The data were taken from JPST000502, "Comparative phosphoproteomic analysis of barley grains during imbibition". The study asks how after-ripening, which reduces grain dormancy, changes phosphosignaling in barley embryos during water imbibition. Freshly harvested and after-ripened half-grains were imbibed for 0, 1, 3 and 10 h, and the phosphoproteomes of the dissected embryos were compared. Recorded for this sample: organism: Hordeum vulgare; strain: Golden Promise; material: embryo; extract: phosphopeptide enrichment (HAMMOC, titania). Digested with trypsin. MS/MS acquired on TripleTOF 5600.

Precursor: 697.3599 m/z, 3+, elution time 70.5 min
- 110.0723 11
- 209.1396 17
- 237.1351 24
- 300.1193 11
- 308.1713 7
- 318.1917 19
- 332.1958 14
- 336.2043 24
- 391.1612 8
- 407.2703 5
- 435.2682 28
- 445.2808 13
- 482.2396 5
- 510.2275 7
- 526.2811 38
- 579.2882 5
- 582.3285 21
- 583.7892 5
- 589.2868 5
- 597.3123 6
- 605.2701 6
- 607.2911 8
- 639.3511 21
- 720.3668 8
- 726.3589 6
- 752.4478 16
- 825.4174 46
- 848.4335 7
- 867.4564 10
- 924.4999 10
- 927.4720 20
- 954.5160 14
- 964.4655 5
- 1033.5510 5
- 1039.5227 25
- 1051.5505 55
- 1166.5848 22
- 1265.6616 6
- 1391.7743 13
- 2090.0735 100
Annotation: y4 = 332.1958 | y5 +L = 445.2808 | y8 +LGH = 752.4478 | y9 +D = 867.4564 | y10 +S = 954.5160 | y11 +P = 1051.5505 | y11++ = 526.2811 | y12 +D = 1166.5848 | y12++ = 583.7892 | y13 +V = 1265.6616 | y19++ = 927.4720 | b2 +HV = 237.1351 | b3 +V = 336.2043 | b4 +V = 435.2682 | b5 +F = 582.3285 | b6 +G = 639.3511 | b8 +GE = 825.4174 | b9 +V = 924.4999 | b10 +D = 1039.5227 | b14++ = 726.3589 | y11-H2O = 1033.5510 | b3-H2O = 318.1917 | a2 = 209.1396 | precursor = 2090.0735 | internal-DPS = 300.1193 | internal-LGH = 308.1713 | internal-FGGE = 391.1612 | imm H = 110.0723
Matches:
#1 HVVVFGGEVDPSDLGHLGAGK: 0.99
Error: -0.7 ppm; Bonds covered: 14 of 20; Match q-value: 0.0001; Measured neutral mass: 2089.058 Da; Stretches of unproven order: H1-V2, G7-E8, G15-H16, G18-K21